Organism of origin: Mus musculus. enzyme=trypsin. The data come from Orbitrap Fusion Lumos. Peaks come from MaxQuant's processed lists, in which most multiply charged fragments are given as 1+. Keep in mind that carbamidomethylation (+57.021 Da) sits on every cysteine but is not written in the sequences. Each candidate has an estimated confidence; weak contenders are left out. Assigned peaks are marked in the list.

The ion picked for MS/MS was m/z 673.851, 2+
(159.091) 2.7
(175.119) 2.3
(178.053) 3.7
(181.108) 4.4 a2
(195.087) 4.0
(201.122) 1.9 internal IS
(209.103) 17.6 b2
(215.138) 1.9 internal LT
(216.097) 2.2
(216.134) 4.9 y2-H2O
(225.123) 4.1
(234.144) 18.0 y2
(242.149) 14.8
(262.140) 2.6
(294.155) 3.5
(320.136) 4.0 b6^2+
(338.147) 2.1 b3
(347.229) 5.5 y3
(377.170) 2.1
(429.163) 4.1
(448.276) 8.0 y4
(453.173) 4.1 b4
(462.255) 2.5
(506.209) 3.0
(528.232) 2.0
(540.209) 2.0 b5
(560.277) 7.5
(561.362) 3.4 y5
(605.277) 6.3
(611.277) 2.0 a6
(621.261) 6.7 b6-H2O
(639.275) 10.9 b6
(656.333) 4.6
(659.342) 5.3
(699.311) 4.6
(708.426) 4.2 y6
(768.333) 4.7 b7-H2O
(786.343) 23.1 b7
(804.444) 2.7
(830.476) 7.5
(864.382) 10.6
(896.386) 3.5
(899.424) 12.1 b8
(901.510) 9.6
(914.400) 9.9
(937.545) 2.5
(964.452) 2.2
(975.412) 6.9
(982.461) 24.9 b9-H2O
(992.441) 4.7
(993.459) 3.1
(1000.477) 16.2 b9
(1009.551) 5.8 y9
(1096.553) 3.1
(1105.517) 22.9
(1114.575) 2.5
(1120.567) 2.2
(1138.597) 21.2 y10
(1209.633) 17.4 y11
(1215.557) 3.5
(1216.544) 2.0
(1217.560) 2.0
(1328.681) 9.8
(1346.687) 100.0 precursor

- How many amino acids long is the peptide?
  12 residues long.

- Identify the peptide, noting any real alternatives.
  HAEDSVFLTISK
Estimated confidence: very strong
Could also be: none

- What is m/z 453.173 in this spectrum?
  The ion b4 gives the peak at m/z 453.173; it corresponds to the first 4 residues (HAED), charge 1+.

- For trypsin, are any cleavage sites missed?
  No.

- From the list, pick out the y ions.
  y2, y3, y4, y5, y6, y9, y10 and y11.